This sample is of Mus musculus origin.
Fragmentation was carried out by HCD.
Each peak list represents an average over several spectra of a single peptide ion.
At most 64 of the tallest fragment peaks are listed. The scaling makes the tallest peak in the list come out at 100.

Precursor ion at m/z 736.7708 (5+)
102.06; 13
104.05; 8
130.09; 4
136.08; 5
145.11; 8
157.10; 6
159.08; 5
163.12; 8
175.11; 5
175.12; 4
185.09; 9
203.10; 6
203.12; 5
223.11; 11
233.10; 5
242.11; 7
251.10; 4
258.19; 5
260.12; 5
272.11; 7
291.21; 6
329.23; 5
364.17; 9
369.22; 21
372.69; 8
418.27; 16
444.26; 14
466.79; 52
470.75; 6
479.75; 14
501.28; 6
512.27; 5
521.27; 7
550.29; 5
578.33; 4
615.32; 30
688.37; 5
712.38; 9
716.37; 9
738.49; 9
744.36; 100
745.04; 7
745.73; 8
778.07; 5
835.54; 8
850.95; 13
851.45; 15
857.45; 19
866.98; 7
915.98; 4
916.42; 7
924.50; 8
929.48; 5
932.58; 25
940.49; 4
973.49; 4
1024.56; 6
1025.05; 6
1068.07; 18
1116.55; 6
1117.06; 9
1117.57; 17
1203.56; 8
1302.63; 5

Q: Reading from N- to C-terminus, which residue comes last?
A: Arginine [R].

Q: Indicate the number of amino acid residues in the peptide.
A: 30 residues.

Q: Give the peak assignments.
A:
175.12 y(1)
369.22 y(3)
835.54 y(6)
418.27 y(6) 2+
932.58 y(7)
466.79 y(7) 2+
550.29 y(8) 2+
915.98 y(13) 2+
973.49 y(14) 2+
1117.06 y(17) 2+
745.04 y(17) 3+
778.07 y(18) 3+
258.19 b(1)
329.23 b(2)
444.26 b(3)
501.28 b(4)
615.32 b(5)
744.36 b(6)
857.45 b(7)
866.98 y(13)-H3PO4 2+
924.50 y(14)-H3PO4 2+
1024.56 y(16)-H3PO4 2+
1068.07 y(17)-H3PO4 2+
1302.63 y(21)-NH3 2+
940.49 b(8)-H2O
716.37 a(6)
159.08 internal TG
175.11 internal TT-CO
185.09 internal TT-H2O
203.10 internal TT
233.10 internal TM
242.11 internal TTG-H2O
260.12 internal TTG
102.06 immonium E
104.05 immonium M
145.11 cleaved tag
1025.05 y(16)-H3PO4 2+ M+1
1117.57 y(17) 2+ M+1

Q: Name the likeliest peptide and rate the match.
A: (+144.10)-IADGNEITTGTMVSSIDSEK(+144.10)QDS(+79.97)PPPK(+144.10)PPR
Match confidence: 95%
Alternative assignments: (+144.10)-IADGNEITTGTMVSSIDS(+79.97)EK(+144.10)QDSPPPK(+144.10)PPR, probability 5%
Positional isomers that this scan does not fully resolve.

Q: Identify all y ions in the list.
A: y1, y3, y6, y7, y8, y13, y14, y17 and y18.

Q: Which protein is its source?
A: Tyrosine-protein phosphatase non-receptor type 12 (Ptpn12, P35831), residues 309 to 338.